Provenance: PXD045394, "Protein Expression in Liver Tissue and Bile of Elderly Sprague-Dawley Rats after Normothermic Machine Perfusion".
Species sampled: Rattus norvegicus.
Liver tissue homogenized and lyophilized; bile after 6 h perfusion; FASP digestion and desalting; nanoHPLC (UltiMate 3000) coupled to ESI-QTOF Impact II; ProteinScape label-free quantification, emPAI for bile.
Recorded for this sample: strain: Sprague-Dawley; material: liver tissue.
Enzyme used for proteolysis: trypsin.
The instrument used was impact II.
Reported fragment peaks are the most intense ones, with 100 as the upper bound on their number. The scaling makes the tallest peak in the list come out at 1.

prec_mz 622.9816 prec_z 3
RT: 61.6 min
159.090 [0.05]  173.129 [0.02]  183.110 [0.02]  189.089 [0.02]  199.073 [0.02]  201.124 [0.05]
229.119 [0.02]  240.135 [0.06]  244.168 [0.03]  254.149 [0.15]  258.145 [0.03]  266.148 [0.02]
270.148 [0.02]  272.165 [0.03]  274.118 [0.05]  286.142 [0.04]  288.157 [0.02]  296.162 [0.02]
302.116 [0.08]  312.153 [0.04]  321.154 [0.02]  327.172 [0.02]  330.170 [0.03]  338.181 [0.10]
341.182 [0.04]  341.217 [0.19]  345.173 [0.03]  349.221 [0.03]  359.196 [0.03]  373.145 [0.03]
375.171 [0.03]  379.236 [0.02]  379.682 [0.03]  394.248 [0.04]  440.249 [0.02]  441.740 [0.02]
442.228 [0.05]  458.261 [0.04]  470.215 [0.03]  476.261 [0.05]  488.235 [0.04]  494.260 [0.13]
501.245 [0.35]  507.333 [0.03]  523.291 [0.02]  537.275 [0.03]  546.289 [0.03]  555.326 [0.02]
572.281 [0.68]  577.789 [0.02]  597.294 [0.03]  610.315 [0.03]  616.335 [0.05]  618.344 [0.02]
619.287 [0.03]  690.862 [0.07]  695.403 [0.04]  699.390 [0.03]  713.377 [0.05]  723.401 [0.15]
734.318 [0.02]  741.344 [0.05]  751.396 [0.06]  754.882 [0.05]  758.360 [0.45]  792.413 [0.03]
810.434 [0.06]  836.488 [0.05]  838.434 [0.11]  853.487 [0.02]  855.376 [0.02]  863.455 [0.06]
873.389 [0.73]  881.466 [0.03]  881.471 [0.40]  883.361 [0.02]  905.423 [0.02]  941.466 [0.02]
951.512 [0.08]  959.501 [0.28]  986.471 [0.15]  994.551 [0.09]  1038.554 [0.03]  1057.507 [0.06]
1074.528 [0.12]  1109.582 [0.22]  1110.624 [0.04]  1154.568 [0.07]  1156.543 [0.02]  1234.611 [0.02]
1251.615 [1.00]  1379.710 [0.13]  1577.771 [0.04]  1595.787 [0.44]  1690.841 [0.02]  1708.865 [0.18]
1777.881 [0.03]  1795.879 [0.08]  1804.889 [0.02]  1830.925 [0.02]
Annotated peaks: 338.181 y2; 501.245 y3; 572.281 y4; 758.360 y5; 379.682 y5^2+; 873.389 y6; 986.471 y7; 1057.507 y8; 1154.568 y9; 577.789 y9^2+; 1251.615 y10; 1379.710 y11; 754.882 y12^2+; 1595.787 y13; 1708.865 y14; 1795.879 y15; 359.196 b4; 488.235 b5; 616.335 b6; 713.377 b7; 810.434 b8; 881.471 b9; 994.551 b10; 1109.582 b11; 321.154 y2-NH3; 855.376 y6-H2O; 1577.771 y13-H2O; 1690.841 y14-H2O; 1777.881 y15-H2O; 254.149 b3-H2O; 341.182 b4-H2O; 863.455 b9-H2O; 546.289 b11-H2O^2+; 244.168 a3; 173.129 SL-CO internal; 183.110 SL-H2O internal; 201.124 SL internal; 229.119 ID internal; 240.135 EK-H2O internal; 258.145 EK internal; 266.148 PPA internal; 274.118 DW-CO internal; 288.157 SLS internal; 302.116 DW internal; 379.236 PPAI internal; 442.228 SEKP internal; 458.261 LSEK internal; 494.260 PPAID internal; 159.090 imm(W)
Peptide candidates:
1. ASLSEKPPAIDWAYYR [firm]
Molecular formula: C87H127N21O25
Share of listed intensity explained: 75%
Bonds covered: 14 of 15
Precursor neutral mass: 1865.923 Da
Termini: one end was not made by the enzyme